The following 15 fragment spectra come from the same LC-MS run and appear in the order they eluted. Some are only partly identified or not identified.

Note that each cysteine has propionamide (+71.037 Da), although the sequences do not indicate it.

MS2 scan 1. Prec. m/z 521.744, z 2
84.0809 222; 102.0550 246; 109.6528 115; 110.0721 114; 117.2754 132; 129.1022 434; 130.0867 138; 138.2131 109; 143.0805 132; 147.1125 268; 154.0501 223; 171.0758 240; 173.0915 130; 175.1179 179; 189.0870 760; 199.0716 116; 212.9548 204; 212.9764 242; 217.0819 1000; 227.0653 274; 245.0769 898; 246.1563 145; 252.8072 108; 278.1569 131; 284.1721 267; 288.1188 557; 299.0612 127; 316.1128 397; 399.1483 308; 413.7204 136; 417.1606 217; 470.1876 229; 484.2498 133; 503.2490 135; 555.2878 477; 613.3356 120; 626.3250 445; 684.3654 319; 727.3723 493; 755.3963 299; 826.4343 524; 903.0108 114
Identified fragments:
147.1125: y1 +K
284.1721: y2 +H
484.2498: y4 +AE
555.2878: y5 +A
626.3250: y6 +A
727.3723: y7 +T
245.0769: b2 +(fo)-SE
316.1128: b3 +A
417.1606: b4 +T
129.1022: y1-H2O
130.0867: y1-NH3
227.0653: b2-H2O
399.1483: b4-H2O
470.1876: b5-H2O
217.0819: a2
288.1188: a3
143.0805: int(AA)
173.0915: int(AT)
84.0809: K-NH3 immonium
102.0550: E immonium
110.0721: H immonium
Potential peptides:
1) (fo)-SEATAAAEHK (confidence 0.90)
Share of listed intensity explained: 62%; Bond coverage: 7 of 9

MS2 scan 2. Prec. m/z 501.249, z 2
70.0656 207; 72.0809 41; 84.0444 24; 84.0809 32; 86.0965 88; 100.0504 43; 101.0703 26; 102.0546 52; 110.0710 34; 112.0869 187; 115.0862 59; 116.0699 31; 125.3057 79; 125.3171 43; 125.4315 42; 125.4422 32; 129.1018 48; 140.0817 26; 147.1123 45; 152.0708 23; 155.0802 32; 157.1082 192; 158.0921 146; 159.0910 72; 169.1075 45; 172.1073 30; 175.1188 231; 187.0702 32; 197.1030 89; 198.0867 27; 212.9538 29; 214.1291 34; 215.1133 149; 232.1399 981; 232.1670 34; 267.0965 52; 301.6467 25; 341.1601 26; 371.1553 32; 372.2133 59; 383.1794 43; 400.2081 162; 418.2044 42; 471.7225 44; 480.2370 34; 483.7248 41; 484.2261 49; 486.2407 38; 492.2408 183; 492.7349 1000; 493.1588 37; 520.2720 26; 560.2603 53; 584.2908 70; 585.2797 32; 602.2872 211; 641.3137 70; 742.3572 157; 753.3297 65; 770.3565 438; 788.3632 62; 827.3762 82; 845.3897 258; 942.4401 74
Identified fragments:
175.1188: y1 +R
232.1399: y2 +G
418.2044: y4 +GE
602.2872: y6 +PS
301.6467: y6^2+
788.3632: y7 +W
845.3897: y8 +G
214.1291: b2 +RG
400.2081: b3 +W
584.2908: b5 +PS
641.3137: b6 +G
770.3565: b7 +E
827.3762: b8 +G
157.1082: y1-H2O
158.0921: y1-NH3
215.1133: y2-NH3
197.1030: b2-NH3
383.1794: b3-NH3
480.2370: b4-NH3
753.3297: b7-NH3
372.2133: a3
742.3572: a7
492.2408: p-H2O^2+
492.7349: p-NH3^2+
187.0702: int(GE)
341.1601: int(GWP)
371.1553: int(PSGE)
70.0656: P immonium
84.0444: E-H2O immonium
102.0546: E immonium
112.0869: R-NH3 immonium
159.0910: W immonium
Potential peptides:
1) RGWPSGEGR (confidence 0.99)
Share of listed intensity explained: 80%; Bond coverage: 7 of 8; Cleavage: one end was not made by the enzyme

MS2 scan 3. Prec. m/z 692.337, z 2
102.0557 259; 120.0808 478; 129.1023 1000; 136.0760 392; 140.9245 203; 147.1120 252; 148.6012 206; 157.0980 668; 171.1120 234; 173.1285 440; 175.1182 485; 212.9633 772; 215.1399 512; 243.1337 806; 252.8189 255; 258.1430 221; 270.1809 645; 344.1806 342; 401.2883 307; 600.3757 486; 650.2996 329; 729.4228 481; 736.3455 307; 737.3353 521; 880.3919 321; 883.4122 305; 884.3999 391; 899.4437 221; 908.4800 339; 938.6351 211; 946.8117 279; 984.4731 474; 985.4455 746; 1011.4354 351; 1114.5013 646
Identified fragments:
147.1120: y1 +K
650.2996: y6
737.3353: y7 +S
884.3999: y8 +F
985.4455: y9 +T
1114.5013: y10 +E
157.0980: b2 +GV
270.1809: b3 +L
129.1023: a2
344.1806: int(LET)
102.0557: E immonium
120.0808: F immonium
Potential peptides:
1) GVLETFSGTETN(deam)K (confidence 0.90)
Share of listed intensity explained: 42%; Bond coverage: 7 of 12

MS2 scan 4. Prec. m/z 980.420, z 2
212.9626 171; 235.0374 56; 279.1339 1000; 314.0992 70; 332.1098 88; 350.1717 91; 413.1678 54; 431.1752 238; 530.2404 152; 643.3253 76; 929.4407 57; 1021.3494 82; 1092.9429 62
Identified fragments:
279.1339: y2 +PY
350.1717: y3 +A
332.1098: b3 +DSE
431.1752: b4 +V
530.2404: b5 +V
643.3253: b6 +L
314.0992: b3-H2O
413.1678: b4-H2O
Potential peptides:
1) DSEVVLCGGTESM(ox)SQAPY (confidence 0.90)
Share of listed intensity explained: 81%; Bond coverage: 6 of 17; Cleavage: one end was not made by the enzyme

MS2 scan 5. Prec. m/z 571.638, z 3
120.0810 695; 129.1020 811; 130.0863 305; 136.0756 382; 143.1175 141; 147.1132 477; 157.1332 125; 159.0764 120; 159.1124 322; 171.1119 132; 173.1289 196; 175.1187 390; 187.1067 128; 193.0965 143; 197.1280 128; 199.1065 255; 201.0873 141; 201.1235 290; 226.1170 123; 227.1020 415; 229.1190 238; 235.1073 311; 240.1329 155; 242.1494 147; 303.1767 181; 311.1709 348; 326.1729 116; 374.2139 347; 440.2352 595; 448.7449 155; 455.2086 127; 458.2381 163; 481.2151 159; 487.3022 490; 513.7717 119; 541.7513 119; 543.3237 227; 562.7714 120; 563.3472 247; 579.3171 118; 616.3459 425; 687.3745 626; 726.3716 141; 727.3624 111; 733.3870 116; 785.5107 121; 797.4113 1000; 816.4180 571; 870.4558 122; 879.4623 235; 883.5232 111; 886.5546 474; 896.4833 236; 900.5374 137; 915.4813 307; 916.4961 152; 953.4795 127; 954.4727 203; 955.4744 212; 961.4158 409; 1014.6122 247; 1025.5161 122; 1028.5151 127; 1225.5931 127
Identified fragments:
175.1187: y1 +R
303.1767: y2 +Q
374.2139: y3 +A
487.3022: y4 +L
616.3459: y5 +E
687.3745: y6 +A
816.4180: y7 +E
915.4813: y8 +V
458.2381: b4
797.4113: b7 +LPE
896.4833: b8 +V
448.7449: b8^2+
1025.5161: b9 +E
1225.5931: b11 +AE
513.7717: y9-H2O^2+
326.1729: b6-NH3^2+
879.4623: b8-NH3
440.2352: b8-NH3^2+
Potential peptides:
1) RAETLPEVEAELAQR via the M+1 peak (confidence 0.99)
Share of listed intensity explained: 37%; Bond coverage: 9 of 14

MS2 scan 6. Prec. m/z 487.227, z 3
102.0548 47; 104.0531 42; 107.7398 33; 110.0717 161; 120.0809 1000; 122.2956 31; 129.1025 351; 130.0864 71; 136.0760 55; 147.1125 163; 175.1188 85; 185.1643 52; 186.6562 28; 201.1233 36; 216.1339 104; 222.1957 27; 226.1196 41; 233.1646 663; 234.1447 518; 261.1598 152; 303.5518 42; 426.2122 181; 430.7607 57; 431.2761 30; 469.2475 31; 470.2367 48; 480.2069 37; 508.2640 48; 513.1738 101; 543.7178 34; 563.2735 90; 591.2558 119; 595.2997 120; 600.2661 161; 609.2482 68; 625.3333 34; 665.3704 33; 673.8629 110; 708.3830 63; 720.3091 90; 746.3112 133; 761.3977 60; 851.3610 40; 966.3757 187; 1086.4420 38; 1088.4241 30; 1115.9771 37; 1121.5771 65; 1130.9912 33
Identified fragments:
147.1125: y1 +K
234.1447: y2 +S
480.2069: y4 +MD
609.2482: y5 +E
746.3112: y6 +H
1086.4420: y9 +D(-h2o)GW
543.7178: y9^2+
600.2661: y10^2+ +L
261.1598: b2 +FI
426.2122: b7^2+
129.1025: y1-H2O
130.0864: y1-NH3
216.1339: y2-H2O
233.1646: a2
513.1738: int(HEMD)
102.0548: E immonium
104.0531: M immonium
110.0717: H immonium
120.0809: F immonium
Potential peptides:
1) FILD(-h2o)GWHEMDSK (confidence 0.85)
Share of listed intensity explained: 70%; Bond coverage: 7 of 11

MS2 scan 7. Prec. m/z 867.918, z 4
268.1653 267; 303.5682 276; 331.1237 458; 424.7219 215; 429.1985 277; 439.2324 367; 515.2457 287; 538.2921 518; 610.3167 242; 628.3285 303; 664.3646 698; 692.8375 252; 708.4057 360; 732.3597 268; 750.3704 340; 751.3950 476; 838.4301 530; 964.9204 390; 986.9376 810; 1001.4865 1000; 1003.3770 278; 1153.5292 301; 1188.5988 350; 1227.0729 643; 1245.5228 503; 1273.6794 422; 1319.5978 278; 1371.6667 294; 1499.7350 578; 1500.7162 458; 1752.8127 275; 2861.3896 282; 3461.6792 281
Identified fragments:
664.3646: y6
751.3950: y7 +S
838.4301: y8 +S
1001.4865: y9 +Y
1499.7350: y15
750.3704: y15^2+
1003.3770: b9
1245.5228: b11 +LE
692.8375: y14-H2O^2+
268.1653: int(GPL)
331.1237: int(DQS)
429.1985: int(DEAL)
Potential peptides:
1) LDDQSEDEALELEGPLITPGSGSIYSSPGLYSK via the M+1 peak (confidence 0.60)

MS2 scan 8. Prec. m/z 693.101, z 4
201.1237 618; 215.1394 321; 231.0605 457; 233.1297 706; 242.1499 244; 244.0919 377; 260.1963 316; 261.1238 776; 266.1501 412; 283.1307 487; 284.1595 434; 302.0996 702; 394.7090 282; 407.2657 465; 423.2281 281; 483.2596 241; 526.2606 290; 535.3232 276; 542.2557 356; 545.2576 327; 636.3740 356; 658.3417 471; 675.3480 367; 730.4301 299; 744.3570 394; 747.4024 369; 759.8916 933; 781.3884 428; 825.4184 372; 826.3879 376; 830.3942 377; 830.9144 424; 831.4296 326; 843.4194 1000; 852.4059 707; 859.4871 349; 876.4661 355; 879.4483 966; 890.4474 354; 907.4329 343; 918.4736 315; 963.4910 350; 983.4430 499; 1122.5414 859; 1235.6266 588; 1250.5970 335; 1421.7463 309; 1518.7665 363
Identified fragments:
260.1963: y2 +LK
407.2657: y3 +F
535.3232: y4 +Q
636.3740: y5 +T
879.4483: y7 +DQ
1122.5414: y9 +NE
1235.6266: y10 +L
1421.7463: y12 +SV
1518.7665: y13 +P
759.8916: y13^2+
963.4910: y16^2+ +FPY
744.3570: b7
843.4194: b8 +V
1250.5970: b11 +FPY
747.4024: y6-NH3
483.2596: b5-H2O
825.4184: b8-H2O
826.3879: b8-NH3
215.1394: int(LT)
233.1297: int(PY-CO)
242.1499: int(QL)
244.0919: int(DQ)
261.1238: int(PY)
266.1501: int(PSV-H2O)
284.1595: int(PSV)
Potential peptides:
1) GQLTTDQVFPYPSVLNEDQTQFLK via the M+1 peak (confidence 0.90)
Share of listed intensity explained: 56%; Bond coverage: 11 of 23

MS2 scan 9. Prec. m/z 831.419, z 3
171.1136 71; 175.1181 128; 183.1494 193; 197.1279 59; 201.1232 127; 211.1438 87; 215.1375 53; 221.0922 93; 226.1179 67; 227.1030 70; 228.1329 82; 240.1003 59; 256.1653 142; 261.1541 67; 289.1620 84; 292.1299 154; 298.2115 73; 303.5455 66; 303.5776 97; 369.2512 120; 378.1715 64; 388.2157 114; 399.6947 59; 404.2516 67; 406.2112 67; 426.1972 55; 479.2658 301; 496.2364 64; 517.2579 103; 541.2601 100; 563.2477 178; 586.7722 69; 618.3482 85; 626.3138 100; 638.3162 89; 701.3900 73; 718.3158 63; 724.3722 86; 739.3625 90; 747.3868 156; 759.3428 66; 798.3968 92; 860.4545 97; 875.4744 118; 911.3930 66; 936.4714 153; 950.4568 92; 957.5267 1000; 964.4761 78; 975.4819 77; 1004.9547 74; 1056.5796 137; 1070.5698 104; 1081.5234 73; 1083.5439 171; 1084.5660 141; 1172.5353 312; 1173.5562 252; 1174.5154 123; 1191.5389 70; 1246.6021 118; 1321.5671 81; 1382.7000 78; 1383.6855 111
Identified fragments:
404.2516: y4
618.3482: y6 +DV
747.3868: y7 +E
957.5267: y9 +PI
479.2658: y9^2+
221.0922: b2 +GY
292.1299: b3 +A
563.2477: b6 +AAE
1321.5671: b14
1172.5353: b13-H2O
541.2601: int(PTAN(deam)GV)
Potential peptides:
1) GYAAAEPTAN(deam)GVSMLVPIEDVGSLK via the M+2 peak (confidence 0.90)
Share of listed intensity explained: 33%; Bond coverage: 8 of 24

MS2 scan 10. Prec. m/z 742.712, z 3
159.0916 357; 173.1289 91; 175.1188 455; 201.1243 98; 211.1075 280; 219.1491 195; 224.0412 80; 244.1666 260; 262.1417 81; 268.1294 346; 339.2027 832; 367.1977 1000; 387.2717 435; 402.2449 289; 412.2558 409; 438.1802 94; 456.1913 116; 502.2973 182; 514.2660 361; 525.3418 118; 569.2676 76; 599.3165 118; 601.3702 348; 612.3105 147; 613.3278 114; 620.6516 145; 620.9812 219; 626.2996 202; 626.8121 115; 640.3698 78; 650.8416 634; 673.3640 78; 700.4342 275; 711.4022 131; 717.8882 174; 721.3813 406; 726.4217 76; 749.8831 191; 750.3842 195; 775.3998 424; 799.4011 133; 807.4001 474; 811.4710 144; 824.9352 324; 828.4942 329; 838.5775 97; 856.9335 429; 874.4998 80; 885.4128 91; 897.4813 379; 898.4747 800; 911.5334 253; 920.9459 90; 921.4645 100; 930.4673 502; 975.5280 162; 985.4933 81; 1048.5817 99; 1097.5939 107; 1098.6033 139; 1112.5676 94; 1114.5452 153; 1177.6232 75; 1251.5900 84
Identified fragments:
175.1188: y1 +R
387.2717: y3 +LV
502.2973: y4 +D
601.3702: y5 +V
700.4342: y6 +V
828.4942: y7 +Q
975.5280: y8 +M(ox)
749.8831: y12^2+
807.4001: y13^2+ +D
856.9335: y14^2+ +V
930.4673: y15^2+ +F
211.1075: b2 +IN(-nh3)
268.1294: b3 +G
367.1977: b4 +V
514.2660: b5 +F
613.3278: b6 +V
985.4933: b9 +DKE
1114.5452: b10 +E
1251.5900: b11 +H
626.2996: b11^2+
811.4710: y7-NH3
911.5334: y8-CH4SO
1048.5817: y9-CH4SO
1177.6232: y10-CH4SO
612.3105: y10-H2O^2+
717.8882: y12-CH4SO^2+
775.3998: y13-CH4SO^2+
824.9352: y14-CH4SO^2+
898.4747: y15-CH4SO^2+
921.4645: y15-H2O^2+
339.2027: a4
721.3813: p-CH4SO^3+
750.3842: y12^2+ iso1
Potential peptides:
1) IN(-nh3)GVFVDKEEHM(ox)QVVDLVR (confidence 0.70)

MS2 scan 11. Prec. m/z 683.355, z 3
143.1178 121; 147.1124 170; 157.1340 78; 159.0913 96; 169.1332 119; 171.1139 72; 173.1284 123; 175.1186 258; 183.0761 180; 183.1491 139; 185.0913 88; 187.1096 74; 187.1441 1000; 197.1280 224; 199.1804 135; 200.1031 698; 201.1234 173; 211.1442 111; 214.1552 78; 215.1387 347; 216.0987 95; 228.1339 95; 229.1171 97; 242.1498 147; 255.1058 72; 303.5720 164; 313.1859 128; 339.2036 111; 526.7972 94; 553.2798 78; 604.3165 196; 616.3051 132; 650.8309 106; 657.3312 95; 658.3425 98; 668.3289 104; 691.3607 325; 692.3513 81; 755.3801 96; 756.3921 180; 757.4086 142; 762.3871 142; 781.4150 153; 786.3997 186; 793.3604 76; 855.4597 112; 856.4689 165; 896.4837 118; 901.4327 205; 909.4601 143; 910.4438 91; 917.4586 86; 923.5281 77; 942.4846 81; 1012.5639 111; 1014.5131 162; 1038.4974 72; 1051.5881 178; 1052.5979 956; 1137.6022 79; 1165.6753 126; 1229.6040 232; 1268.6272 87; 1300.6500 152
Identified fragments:
147.1124: y1 +K
616.3051: y6
786.3997: y8 +GL
901.4327: y9 +D
1014.5131: y10 +L
1229.6040: y12 +SQ
1300.6500: y13 +A
650.8309: y13^2+
215.1387: b2 +TL
755.3801: y15-H2O^2+
197.1280: b2-H2O
187.1441: a2
Potential peptides:
1) TLFGTNLASQLDGLSSHASK via the M+1 peak (confidence 0.85)
Share of listed intensity explained: 28%; Bond coverage: 8 of 19

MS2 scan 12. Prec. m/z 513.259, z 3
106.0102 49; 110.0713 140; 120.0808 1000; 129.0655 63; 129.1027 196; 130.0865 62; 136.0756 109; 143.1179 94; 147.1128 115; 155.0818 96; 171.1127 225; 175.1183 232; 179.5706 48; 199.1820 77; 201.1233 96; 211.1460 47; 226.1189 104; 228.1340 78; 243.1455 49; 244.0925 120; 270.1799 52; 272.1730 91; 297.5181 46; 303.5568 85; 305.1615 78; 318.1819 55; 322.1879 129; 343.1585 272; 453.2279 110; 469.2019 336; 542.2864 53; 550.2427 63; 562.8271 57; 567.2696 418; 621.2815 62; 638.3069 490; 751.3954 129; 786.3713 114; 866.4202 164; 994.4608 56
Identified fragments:
175.1183: y1 +R
322.1879: y2 +F
453.2279: y3 +M
567.2696: y4 +N
638.3069: y5 +A
751.3954: y6 +L
866.4202: y7 +D
994.4608: y8 +Q
171.1127: b2 +LG
318.1819: b3 +F
786.3713: b8
305.1615: y2-NH3
550.2427: y4-NH3
621.2815: y5-NH3
143.1179: a2
129.0655: int(GA)
155.0818: int(PG)
226.1189: int(PGA)
244.0925: int(QD)
469.2019: int(PGAQD)
120.0808: F immonium
Potential peptides:
1) LGFPGAQDLANMFR via the M+1 peak (confidence 0.99)
Share of listed intensity explained: 71%; Bond coverage: 10 of 13

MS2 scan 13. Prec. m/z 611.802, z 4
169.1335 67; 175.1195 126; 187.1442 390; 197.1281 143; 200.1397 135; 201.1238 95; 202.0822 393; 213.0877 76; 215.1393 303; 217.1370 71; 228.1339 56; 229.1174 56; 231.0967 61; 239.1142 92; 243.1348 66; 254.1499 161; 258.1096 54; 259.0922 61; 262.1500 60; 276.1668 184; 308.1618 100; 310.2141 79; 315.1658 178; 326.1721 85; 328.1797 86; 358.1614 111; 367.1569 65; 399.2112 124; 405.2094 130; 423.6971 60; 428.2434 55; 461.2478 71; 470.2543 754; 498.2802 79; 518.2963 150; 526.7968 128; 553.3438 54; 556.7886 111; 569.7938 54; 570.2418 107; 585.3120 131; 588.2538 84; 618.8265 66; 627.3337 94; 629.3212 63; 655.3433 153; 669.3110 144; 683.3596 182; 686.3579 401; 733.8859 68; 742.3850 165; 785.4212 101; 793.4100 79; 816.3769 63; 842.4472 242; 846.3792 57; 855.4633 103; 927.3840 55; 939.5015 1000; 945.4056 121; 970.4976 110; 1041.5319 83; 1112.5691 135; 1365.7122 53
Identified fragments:
175.1195: y1 +R
262.1500: y2 +S
399.2112: y3 +H
498.2802: y4 +V
585.3120: y5 +S
686.3579: y6 +T
785.4212: y7 +V
842.4472: y8 +G
939.5015: y9 +P
470.2543: y9^2+
526.7968: y10^2+ +L
627.3337: y12^2+ +SN
231.0967: b2 +ET
588.2538: b5 +IED
945.4056: b8 +VEE
461.2478: y9-H2O^2+
618.8265: y12-NH3^2+
213.0877: b2-H2O
326.1721: b3-H2O
570.2418: b5-H2O
669.3110: b6-H2O
927.3840: b8-H2O
187.1442: int(TI-CO)
197.1281: int(TI-H2O)
200.1397: int(NL-CO)
201.1238: int(LS)
202.0822: int(SN)
215.1393: int(TI)
228.1339: int(NL)
229.1174: int(VE)
243.1348: int(IE)
254.1499: int(PGV)
259.0922: int(EE)
315.1658: int(LSN)
358.1614: int(IED)
Potential peptides:
1) ETIEDVEEMLSNLPGVTSVHSR via the M+2 peak (confidence 0.99)
Share of listed intensity explained: 70%; Bond coverage: 14 of 21

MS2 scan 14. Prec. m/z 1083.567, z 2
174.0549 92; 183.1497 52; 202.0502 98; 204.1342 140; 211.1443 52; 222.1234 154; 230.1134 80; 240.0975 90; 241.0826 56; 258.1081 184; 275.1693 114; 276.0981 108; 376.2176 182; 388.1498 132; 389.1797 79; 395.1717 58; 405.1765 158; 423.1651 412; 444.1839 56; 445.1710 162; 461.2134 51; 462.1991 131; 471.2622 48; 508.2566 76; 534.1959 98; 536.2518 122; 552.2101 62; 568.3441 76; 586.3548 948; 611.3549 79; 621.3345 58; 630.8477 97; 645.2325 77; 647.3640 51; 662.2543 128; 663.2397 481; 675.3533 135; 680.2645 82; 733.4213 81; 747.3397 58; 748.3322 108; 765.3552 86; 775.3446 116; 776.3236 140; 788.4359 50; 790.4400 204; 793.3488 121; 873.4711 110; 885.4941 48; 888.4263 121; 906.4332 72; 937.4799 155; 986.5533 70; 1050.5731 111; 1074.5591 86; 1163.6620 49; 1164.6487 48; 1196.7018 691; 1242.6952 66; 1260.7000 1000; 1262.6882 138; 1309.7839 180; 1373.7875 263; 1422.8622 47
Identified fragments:
204.1342: y2 +GK
275.1693: y3 +A
376.2176: y4 +T
586.3548: y6 +PL
733.4213: y7 +F
790.4400: y8 +G
937.4799: y9 +M(ox)
1050.5731: y10 +L
1163.6620: y11 +L
1260.7000: y12 +P
630.8477: y12^2+
1373.7875: y13 +L
258.1081: b2 +QE
405.1765: b3 +F
462.1991: b4 +G
680.2645: b5 +W(diox)
793.3488: b6 +I
906.4332: b7 +L
568.3441: y6-H2O
1196.7018: y12-CH4SO
1242.6952: y12-H2O
1309.7839: y13-CH4SO
1422.8622: y14-CH4SO
240.0975: b2-H2O
241.0826: b2-NH3
388.1498: b3-NH3
444.1839: b4-H2O
445.1710: b4-NH3
662.2543: b5-H2O
663.2397: b5-NH3
775.3446: b6-H2O
776.3236: b6-NH3
888.4263: b7-H2O
230.1134: a2
765.3552: a6
1074.5591: p-H2O^2+
183.1497: int(LP-CO)
211.1443: int(LP)
276.0981: int(GW(diox))
389.1797: int(GW(diox)I)
423.1651: int(FGW(diox))
471.2622: int(PLLM(ox))
536.2518: int(FGW(diox)I)
552.2101: int(EFGW(diox))
675.3533: int(PLLM(ox)GF)
Potential peptides:
1) QEFGW(diox)ILPLLM(ox)GFPLTAGK (confidence 0.90)
Share of listed intensity explained: 84%; Bond coverage: 15 of 18

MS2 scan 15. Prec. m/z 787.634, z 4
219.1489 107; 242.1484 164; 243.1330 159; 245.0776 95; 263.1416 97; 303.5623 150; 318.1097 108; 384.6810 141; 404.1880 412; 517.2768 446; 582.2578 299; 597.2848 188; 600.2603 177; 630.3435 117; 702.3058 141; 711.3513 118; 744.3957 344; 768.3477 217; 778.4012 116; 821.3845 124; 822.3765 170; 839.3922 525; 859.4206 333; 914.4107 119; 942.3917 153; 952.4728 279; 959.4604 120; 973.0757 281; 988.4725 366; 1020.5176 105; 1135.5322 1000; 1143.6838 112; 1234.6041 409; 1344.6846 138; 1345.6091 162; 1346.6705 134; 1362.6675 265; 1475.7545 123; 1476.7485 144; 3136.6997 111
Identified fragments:
404.1880: y3 +NDR
517.2768: y4 +L
744.3957: y6 +NL
859.4206: y7 +D
988.4725: y8 +E
1135.5322: y9 +F
1234.6041: y10 +V
1362.6675: y11 +Q
1475.7545: y12 +L
243.1330: b2 +EI
600.2603: b5 +QND
768.3477: b7 +PA
839.3922: b8 +A
952.4728: b9 +L
582.2578: b5-H2O
821.3845: b8-H2O
822.3765: b8-NH3
242.1484: int(IQ)
245.0776: int(ED)
597.2848: int(PAALED)
1476.7485: y12 iso1
Potential peptides:
1) EIQNDPAALEDFGGTLLQVFEDNLLNDR via the M+1 peak (confidence 0.98)
Share of listed intensity explained: 71%; Bond coverage: 14 of 27

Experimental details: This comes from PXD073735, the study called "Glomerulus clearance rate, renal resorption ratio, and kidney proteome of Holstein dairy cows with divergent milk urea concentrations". Sample from Bos taurus. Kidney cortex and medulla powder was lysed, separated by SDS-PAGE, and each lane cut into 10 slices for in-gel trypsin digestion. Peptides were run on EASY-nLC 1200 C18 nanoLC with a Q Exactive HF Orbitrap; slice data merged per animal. Cleavage enzyme: trypsin. The instrument was Q Exactive HF.